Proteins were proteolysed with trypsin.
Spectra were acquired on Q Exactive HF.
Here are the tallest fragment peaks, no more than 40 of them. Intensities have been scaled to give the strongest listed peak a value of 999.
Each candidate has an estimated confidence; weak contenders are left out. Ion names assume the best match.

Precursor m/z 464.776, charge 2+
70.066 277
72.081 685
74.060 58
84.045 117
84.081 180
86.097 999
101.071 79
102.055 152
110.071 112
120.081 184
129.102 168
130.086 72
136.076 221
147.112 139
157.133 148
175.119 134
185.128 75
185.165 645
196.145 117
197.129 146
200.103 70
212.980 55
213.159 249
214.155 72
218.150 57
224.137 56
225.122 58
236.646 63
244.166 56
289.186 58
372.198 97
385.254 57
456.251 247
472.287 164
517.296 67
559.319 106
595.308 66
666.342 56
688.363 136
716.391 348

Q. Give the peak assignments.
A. 147.11 -> y1 +K, 218.15 -> y2 +A, 289.19 -> y3 +A, 517.30 -> y5 +DI, 716.39 -> y7 +AQ, 213.16 -> b2 +VL, 129.10 -> y1-H2O, 130.09 -> y1-NH3, 185.17 -> a2, 157.13 -> int(LA-CO), 185.13 -> int(LA), 200.10 -> int(AQ), 72.08 -> immonium V, 84.05 -> immonium Q-NH3, 84.08 -> immonium K-NH3, 86.10 -> immonium L/I, 101.07 -> immonium Q

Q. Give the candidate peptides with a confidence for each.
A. VLAQDIAAK
Confidence in the match: confident, 99%

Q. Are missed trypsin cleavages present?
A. Missed cleavages: none.